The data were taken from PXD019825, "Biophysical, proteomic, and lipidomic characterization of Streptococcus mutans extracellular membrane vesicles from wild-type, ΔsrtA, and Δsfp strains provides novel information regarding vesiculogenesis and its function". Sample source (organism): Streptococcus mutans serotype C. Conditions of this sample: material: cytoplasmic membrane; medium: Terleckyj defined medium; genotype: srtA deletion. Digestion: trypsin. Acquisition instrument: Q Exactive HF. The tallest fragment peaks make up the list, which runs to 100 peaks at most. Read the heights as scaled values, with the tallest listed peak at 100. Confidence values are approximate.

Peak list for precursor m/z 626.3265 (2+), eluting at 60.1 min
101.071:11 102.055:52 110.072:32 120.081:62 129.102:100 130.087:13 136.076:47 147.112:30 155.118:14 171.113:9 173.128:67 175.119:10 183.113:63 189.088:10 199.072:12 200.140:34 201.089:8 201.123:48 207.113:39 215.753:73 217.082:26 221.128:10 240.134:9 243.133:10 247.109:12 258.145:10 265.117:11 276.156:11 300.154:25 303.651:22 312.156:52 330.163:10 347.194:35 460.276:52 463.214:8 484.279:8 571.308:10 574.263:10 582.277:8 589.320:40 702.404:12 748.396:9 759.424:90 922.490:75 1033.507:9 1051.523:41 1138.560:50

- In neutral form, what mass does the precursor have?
  Subtract 1.00728 from the m/z and multiply the result by 2: 1250.638 Da.

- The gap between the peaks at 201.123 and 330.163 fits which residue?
  The interval measures 129.040 and matches glutamate (E), residue mass 129.043.

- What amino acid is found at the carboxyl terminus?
  K = lysine.

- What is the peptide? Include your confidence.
  LSEYGLQ[Deamidated]LAEK - secure

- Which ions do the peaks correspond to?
  y1-H2O 129.10, y7 759.42, y8 922.49, a2 173.13, b2-H2O 183.11, b3-H2O 312.16, Imm-E 102.06, y4 460.28, y10 1138.56, b2 201.12, Imm-Y 136.08, y9 1051.52, y5 589.32, y3 347.19, y1 147.11, SE internal 217.08, GLQ[Deamidated] internal 300.15, y1-NH3 130.09, y6 702.40, SE-H2O internal 199.07, y2 276.16, LQ[Deamidated] internal 243.13, SE-CO internal 189.09, y2-H2O 258.15, b3 330.16, y5-H2O 571.31, GL internal 171.11, AE internal 201.09

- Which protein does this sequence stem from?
  Small ribosomal subunit protein uS4 (rpsD, P59133), residues 44 to 54.

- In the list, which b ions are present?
  b2 and b3.